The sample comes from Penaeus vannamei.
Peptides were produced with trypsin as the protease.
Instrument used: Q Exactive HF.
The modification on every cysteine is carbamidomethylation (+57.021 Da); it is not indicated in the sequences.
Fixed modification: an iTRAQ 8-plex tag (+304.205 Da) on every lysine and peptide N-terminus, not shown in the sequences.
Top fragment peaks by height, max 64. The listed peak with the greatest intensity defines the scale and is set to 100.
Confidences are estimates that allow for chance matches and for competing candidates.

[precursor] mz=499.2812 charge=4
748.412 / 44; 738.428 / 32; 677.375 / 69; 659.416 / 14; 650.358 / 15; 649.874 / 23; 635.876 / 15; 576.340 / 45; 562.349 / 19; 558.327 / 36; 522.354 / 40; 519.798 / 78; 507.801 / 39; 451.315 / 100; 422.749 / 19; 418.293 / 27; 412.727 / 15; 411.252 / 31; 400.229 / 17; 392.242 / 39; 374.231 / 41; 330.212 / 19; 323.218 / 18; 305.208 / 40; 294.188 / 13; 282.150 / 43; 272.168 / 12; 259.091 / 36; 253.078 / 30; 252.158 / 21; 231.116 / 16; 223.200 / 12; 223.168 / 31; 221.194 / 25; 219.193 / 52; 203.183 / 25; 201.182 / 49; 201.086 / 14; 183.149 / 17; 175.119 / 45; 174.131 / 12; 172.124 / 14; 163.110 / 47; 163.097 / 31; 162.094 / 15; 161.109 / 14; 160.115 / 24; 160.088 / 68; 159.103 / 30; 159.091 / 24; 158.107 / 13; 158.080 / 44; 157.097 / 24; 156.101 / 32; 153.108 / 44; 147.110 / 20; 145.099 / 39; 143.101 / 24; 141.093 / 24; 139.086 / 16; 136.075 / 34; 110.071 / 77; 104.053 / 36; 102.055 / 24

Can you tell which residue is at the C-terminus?
Lysine (K).

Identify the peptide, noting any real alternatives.
SLGDAMTGIANHAK (99%)

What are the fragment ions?
451.32 [y1]; 522.35 [y2]; 659.42 [y3]; 330.21 [y3++]; 422.75 [y5++]; 507.80 [y7++]; 558.33 [y8++]; 392.24 [b1]; 562.35 [b3]; 677.38 [b4]; 748.41 [b5]; 650.36 [y10-H2O++]; 104.05 [Imm-M]; 110.07 [Imm-H]

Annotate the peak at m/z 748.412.
Identity of m/z 748.412: b5 - the first 5 residues (SLGDA), charge 1+.

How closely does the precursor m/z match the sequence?
The mass error is +4.0 ppm, as the calculated m/z is 499.2792.